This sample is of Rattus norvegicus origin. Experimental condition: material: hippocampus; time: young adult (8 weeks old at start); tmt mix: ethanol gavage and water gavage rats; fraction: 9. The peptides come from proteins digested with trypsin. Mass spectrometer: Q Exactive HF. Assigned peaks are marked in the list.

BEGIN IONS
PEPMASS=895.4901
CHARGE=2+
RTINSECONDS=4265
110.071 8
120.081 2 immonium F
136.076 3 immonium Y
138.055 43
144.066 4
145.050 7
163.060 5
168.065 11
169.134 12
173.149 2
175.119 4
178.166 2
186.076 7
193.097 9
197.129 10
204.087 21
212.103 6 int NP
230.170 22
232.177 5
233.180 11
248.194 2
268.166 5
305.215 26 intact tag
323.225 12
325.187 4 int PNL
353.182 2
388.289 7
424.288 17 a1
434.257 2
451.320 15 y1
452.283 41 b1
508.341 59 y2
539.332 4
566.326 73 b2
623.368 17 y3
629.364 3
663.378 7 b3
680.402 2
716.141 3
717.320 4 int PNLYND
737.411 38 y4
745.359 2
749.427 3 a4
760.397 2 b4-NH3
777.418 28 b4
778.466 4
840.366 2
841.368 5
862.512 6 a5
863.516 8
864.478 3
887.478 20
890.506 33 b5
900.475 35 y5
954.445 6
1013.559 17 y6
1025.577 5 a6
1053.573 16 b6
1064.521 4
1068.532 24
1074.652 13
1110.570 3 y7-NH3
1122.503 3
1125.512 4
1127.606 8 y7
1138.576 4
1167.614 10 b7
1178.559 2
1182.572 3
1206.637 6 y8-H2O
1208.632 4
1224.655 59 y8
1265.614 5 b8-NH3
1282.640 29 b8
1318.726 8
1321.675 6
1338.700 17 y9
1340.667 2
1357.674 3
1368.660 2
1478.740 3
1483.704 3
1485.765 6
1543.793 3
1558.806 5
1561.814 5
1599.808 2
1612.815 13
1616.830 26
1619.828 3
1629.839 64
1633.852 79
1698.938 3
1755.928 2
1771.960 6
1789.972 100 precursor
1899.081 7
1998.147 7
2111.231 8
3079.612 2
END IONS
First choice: [TMTpro]-FNPNLYNDGK[TMTpro]
Assignment confidence: very high, 99%
Elemental formula: C69[13C]14H126N16[15N]4O23 | Precursor error: +0.0 ppm | Intensity explained: 53% | From protein: Dual E2 ubiquitin-conjugating enzyme/E3 ubiquitin-protein ligase BIRC6 (Birc6, A0A0G2JZ53) | Measured neutral mass: 1788.966 Da